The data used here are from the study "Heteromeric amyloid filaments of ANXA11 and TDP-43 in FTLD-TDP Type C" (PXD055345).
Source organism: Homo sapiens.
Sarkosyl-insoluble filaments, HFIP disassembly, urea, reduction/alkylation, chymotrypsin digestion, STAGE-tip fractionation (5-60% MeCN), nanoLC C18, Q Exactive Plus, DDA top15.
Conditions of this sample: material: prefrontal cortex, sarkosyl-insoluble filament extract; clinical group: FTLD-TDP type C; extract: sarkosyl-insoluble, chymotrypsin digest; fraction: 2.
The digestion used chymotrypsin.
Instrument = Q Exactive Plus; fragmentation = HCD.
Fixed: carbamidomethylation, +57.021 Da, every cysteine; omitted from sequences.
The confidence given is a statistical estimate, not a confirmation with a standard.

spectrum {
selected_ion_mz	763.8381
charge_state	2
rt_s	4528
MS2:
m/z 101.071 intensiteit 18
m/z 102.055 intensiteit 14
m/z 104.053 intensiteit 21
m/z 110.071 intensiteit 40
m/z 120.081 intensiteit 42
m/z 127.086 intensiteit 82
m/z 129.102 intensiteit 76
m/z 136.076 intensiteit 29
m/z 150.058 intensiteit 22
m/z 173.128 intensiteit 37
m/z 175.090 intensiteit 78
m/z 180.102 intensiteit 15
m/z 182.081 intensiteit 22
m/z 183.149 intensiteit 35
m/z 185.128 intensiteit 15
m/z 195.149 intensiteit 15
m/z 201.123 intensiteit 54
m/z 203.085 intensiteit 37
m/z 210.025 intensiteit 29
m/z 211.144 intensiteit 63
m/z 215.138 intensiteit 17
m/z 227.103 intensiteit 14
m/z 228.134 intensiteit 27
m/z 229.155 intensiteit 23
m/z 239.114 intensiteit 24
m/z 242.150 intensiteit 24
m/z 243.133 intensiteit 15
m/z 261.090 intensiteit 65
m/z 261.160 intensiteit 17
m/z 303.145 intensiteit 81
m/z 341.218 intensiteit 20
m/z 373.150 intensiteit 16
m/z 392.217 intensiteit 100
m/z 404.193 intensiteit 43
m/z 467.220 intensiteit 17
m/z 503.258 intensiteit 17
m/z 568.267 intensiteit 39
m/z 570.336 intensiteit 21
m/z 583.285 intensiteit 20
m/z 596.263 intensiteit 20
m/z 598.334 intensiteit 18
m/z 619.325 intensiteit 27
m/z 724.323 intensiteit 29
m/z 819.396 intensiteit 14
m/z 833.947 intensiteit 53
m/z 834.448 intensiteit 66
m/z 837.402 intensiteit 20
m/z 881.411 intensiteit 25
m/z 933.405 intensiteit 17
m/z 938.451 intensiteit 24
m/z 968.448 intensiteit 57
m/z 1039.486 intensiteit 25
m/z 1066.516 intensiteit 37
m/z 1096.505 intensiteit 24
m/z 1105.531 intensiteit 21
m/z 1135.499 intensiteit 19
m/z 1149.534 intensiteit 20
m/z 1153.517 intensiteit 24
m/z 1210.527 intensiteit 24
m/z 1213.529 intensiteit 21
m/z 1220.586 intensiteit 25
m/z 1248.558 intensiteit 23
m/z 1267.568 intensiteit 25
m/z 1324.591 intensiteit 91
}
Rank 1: AMGGGGGASFDRAIEM 99%
Modified residues: none; Formula: C62H99N19O22S2; Calculated mass: 1525.6653 Da; Explained intensity: 30%; From protein: Heterogeneous nuclear ribonucleoprotein M (HNRNPM, P52272); Location: 610-625; Taxon: Homo sapiens; Termini: one end was not made by the enzyme; Residues whose order the peaks leave open: A1-M2, F10-D11, R12-A13, I14-E15
Identified fragments:
102.055 → imm. E
104.053 → imm. M
120.081 → imm. F
150.058 → y1
175.090 → a2
203.085 → b2
261.090 → y2-H2O
568.267 → y11-H2O(2+)
619.325 → y5
881.411 → y7
968.448 → y8
1039.486 → y9
1096.505 → y10
1135.499 → b13
1153.517 → y11
1267.568 → y13
1324.591 → y14